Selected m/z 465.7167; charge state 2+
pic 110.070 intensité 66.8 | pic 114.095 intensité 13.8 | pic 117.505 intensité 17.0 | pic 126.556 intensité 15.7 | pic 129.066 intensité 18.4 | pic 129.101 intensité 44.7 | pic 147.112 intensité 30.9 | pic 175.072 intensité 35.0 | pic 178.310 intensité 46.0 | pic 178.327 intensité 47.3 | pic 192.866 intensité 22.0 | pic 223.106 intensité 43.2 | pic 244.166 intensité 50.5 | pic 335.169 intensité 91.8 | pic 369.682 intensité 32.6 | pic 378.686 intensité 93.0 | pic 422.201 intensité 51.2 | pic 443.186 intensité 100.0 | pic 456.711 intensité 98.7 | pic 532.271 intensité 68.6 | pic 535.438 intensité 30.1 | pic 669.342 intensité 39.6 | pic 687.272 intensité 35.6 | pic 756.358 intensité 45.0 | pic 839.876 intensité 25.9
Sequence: SSSHSNSPK
Conf.: 99%
Mods: none | Formula: C36H59N13O16 | Error: -1.5 ppm | Intensity explained: 67% | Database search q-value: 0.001 | Protein match: Homocysteine S-methyltransferase (FGENESH: predicted gene_8.62, A0A0K3CMF6) | Position in protein: 239-247 | Organism: Rhodotorula toruloides | Precursor neutral mass: 929.419 Da
Annotated peaks: 110.070: Imm-H, 129.101: y1-H2O, 147.112: y1, 175.072: b2, 244.166: y2, 335.169: y6 2+, 369.682: y7-H2O 2+, 378.686: y7 2+, 422.201: y8 2+, 456.711: parent-H2O 2+, 532.271: y5, 669.342: y6, 687.272: b7, 756.358: y7

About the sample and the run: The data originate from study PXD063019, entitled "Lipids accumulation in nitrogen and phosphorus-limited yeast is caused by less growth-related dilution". Species in the dataset: Yarrowia lipolytica and Rhodotorula toruloides. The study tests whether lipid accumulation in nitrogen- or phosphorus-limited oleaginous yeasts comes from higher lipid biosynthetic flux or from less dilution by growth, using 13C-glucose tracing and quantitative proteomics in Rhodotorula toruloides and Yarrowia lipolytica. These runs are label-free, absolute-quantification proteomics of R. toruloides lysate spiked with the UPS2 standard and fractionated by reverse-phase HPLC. Enzyme: trypsin. Peptide fragmentation: HCD.